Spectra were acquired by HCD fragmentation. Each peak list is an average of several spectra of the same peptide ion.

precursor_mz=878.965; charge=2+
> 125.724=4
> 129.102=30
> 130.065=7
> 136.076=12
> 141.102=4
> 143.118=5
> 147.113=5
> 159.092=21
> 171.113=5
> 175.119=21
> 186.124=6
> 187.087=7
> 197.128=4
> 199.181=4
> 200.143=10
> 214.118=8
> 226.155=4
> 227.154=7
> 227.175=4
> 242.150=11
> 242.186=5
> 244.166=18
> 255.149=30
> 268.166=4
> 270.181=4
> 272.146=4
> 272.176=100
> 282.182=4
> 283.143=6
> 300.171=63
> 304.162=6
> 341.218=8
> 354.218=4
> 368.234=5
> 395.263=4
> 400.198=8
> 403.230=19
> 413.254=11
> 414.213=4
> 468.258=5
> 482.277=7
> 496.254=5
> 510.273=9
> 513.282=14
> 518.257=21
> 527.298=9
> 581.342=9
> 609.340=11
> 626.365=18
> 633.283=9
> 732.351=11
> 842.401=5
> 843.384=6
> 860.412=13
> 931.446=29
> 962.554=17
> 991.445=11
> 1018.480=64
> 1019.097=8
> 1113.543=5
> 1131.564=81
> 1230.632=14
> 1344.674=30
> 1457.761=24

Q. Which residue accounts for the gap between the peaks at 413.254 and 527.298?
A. Difference 114.044, in line with asparagine (N) (residue mass 114.043).

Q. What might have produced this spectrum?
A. WIINVLSAQVDDVER
ID confidence: 0.99

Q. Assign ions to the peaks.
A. y1 +R (175.119); y2 +E (304.162); y3 +V (403.230); y4 +D (518.257); y5 +D (633.283); y6 +V (732.351); y7 +Q (860.412); y8 +A (931.446); y9 +S (1018.480); y10 +L (1131.564); y11 +V (1230.632); y12 +N (1344.674); y13 +I (1457.761); b2 +WI (300.171); b3 +I (413.254); b4 +N (527.298); b5 +V (626.365); y7-H2O (842.401); y7-NH3 (843.384); y10-H2O (1113.543); b4-NH3 (510.273); b5-NH3 (609.340); a2 (272.176); internal NV-CO (186.124); internal II-CO (199.181); internal NV (214.118); internal II (227.175); internal IIN (341.218); imm(W) (159.092)

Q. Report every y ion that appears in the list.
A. y1, y2, y3, y4, y5, y6, y7, y8, y9, y10, y11, y12 and y13.

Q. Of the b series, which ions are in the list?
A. b2, b3, b4 and b5.